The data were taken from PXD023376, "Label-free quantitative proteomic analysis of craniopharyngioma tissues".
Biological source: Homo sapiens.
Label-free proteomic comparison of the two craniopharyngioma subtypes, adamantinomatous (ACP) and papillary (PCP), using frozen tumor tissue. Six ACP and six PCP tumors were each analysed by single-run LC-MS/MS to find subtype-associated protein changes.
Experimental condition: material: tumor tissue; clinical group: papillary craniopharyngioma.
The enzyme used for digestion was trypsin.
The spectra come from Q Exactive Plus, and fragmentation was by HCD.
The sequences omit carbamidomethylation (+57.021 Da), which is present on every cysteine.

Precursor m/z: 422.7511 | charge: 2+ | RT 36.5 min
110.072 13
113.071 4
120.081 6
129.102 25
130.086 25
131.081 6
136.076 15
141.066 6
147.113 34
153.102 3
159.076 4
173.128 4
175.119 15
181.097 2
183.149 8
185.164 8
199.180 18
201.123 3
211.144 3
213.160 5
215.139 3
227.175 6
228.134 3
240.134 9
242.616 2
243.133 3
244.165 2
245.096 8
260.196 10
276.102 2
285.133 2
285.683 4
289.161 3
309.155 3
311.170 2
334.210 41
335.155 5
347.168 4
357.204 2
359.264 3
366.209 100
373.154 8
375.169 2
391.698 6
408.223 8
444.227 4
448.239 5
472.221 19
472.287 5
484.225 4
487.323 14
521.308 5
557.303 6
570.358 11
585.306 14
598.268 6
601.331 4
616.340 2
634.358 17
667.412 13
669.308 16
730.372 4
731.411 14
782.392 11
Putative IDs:
#1 LPM(ox)GAVIK - 99%
Mods: oxidation on M3 | Chemical formula: C38H69N9O10S | Error: -1.4 ppm | Explained intensity: 60% | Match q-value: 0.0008 | Protein: Amine oxidase [flavin-containing] A (MAOA, P21397) | Organism: Homo sapiens | Observed mass: 843.488 Da | Residues whose order the peaks leave open: G4-A5
Identified fragments: y_1-H2O = 129.10, y_1-NH3 = 130.09, y_1 = 147.11, a_2 = 183.15, b_2 = 211.14, int(GAV) = 228.13, y_5^2 = 244.17, y_2 = 260.20, int(M(ox)GA) = 276.10, y_7-CH4SO^2 = 334.21, y_3 = 359.26, y_7^2 = 366.21, int(PM(ox)GA) = 373.15, int(M(ox)GAV) = 375.17, int(PM(ox)GAV) = 472.22, y_5 = 487.32, b_6-CH4SO = 521.31, y_6-CH4SO = 570.36, b_6 = 585.31, y_6 = 634.36, y_7-CH4SO = 667.41, y_7 = 731.41